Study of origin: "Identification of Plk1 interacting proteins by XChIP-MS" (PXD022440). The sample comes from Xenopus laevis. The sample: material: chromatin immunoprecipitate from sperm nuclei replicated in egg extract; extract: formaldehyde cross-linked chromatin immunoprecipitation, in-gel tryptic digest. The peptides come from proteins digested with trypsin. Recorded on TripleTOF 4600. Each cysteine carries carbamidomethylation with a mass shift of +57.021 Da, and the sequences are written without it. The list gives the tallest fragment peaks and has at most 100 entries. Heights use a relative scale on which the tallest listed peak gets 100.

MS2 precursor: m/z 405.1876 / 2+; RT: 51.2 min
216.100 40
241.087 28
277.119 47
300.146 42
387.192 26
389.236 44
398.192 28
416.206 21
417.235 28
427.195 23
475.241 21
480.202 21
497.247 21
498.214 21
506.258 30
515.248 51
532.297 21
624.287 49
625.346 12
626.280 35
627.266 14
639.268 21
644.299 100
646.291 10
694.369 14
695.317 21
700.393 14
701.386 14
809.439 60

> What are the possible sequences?
VAESQEF, probable

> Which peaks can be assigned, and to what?
644.299: b6, 515.248: b5, 277.119: y2-H2O, 626.280: b6-H2O, 387.192: b4, 498.214: b5-NH3, 639.268: y5, 627.266: b6-NH3